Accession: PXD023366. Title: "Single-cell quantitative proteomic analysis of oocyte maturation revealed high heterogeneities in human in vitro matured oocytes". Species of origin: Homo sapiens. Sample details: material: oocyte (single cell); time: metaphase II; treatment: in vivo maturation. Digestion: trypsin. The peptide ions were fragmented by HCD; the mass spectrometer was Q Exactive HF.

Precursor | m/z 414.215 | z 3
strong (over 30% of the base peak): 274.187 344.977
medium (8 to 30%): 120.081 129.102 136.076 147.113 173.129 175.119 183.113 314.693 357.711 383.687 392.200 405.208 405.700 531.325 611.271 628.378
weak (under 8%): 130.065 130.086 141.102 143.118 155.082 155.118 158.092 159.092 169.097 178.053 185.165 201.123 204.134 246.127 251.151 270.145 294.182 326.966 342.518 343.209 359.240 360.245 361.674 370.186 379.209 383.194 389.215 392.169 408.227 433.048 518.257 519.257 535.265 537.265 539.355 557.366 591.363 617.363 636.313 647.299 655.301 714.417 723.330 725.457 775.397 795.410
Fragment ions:
y1	175.119
y2	274.187
y3	389.215
y4	518.257
y5	647.299
y6	775.397
y8(3+)	342.518
y1-NH3	158.092
What it could be:
1. GGTHLKEEDVR (confidence 90%)
Modifications: none
Calculated monoisotopic mass: 1239.6208 Da
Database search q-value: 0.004
From protein: NACHT, LRR and PYD domains-containing protein 5 (NLRP5, P59047)
Protein positions: 845-855
Organism: Homo sapiens
Precursor neutral mass: 1239.623 Da
Cleavage: one end was not made by the enzyme